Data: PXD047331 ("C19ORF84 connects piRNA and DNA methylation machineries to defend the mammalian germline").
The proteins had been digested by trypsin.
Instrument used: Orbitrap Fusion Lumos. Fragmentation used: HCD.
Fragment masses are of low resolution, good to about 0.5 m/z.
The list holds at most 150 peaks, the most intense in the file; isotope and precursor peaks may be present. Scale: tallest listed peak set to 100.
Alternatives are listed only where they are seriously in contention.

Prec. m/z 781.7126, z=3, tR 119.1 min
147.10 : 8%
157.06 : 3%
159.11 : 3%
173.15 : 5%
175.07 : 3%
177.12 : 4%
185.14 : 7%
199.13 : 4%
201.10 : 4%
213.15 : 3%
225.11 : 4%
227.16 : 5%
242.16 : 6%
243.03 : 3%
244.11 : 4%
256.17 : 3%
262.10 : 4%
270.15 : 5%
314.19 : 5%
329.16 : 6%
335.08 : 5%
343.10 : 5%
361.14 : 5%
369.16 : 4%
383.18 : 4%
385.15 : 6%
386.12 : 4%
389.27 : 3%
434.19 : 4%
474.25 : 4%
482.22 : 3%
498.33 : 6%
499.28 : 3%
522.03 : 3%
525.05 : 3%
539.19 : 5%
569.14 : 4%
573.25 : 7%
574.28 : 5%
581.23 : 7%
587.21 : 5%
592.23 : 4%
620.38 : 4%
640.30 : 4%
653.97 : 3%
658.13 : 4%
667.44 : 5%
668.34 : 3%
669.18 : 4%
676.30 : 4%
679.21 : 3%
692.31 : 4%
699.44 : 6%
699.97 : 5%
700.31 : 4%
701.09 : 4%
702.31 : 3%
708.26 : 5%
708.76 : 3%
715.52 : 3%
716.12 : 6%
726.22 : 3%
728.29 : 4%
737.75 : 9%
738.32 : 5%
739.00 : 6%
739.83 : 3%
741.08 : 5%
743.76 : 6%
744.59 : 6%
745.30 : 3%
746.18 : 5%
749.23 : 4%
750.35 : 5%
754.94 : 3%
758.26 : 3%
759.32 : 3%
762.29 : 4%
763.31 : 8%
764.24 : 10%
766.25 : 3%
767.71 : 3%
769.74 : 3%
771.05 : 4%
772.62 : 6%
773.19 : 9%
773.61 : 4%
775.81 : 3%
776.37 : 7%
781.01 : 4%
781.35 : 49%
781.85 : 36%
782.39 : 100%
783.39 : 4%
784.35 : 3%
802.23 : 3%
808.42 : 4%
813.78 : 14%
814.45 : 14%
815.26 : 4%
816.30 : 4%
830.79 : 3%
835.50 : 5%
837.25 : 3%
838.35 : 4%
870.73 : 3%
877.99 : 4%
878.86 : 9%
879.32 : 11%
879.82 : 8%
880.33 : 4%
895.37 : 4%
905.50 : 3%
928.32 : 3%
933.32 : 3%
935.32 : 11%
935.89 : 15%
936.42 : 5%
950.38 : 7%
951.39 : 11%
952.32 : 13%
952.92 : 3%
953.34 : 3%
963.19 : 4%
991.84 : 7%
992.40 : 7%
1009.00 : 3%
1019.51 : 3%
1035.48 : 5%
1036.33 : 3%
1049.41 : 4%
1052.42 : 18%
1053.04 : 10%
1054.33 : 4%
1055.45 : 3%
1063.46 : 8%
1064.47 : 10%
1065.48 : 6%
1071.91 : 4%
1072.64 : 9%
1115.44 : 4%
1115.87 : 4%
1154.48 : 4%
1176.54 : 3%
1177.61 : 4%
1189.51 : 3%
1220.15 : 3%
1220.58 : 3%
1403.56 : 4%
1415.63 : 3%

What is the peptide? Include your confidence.
#1 LSC(+57.02)LIEIVHSDLFTQHDC(+57.02)R: 99%

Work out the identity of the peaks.
y1-H2O 157.06 | a2 173.15 | y1 175.07 | b2 201.10 | y2 335.08 | b3-H2O 343.10 | b3 361.14 | b4 474.25 | y11^2+ 708.26 | b13^2+ 764.24 | y13^2+ 814.45 | y14^2+ or b15^2+ 878.86 | y15^2+ 935.89 | y16^2+ 991.84 | y17^2+ 1071.91 | y18^2+ 1115.44 | y11 1415.63